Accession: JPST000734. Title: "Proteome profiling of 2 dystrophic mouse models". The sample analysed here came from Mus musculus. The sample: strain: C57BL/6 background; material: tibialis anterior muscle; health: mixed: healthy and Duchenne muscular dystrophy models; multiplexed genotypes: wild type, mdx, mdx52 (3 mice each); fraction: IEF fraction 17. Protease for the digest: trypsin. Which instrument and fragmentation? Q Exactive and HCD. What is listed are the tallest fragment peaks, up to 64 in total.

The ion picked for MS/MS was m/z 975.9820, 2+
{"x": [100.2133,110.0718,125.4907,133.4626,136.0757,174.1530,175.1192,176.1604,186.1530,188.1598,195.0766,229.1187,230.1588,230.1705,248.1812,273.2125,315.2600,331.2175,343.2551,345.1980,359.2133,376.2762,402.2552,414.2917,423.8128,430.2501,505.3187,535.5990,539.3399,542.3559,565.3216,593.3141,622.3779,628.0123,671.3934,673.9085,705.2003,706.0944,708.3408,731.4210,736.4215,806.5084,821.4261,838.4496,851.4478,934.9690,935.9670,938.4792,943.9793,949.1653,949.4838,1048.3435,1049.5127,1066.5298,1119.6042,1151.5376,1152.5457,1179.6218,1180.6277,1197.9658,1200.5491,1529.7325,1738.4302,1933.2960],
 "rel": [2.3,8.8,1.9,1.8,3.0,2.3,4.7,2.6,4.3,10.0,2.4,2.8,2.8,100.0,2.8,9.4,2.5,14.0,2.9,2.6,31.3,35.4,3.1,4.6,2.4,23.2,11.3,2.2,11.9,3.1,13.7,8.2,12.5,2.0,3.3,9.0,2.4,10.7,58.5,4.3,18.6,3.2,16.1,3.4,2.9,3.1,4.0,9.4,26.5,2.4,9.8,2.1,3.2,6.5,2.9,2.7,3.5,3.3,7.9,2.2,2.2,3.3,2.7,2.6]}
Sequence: (tmt)-Q(deam)AYDLQSDNM(ox)YK(tmt)
ID confidence: firm, 99%
Formula: C79[13C]8H133N17[15N]2O29S
Calculated monoisotopic mass: 1949.9446 Da
Matched intensity: 70%
Bonds covered: 9 of 11
Source protein: Nebulin (Neb, A0A571BF58)
Organism: Mus musculus
Order not fixed by the main ion series: S7-D8, N9-M10
What each peak is: 136.0757 = immonium Y; 230.1705 = intact tag; 331.2175 = a1; 359.2133 = b1; 376.2762 = y1; 402.2552 = a2; 430.2501 = b2; 539.3399 = y2; 565.3216 = a3; 593.3141 = b3; 622.3779 = y3-CH4SO; 708.3408 = b4; 736.4215 = y4-CH4SO; 821.4261 = b5; 851.4478 = y5-CH4SO; 938.4792 = y6-CH4SO; 943.9793 = precursor-CH4SO^2; 949.4838 = b6; 1151.5376 = b8; 1152.5457 = b8 iso1; 1179.6218 = y8-CH4SO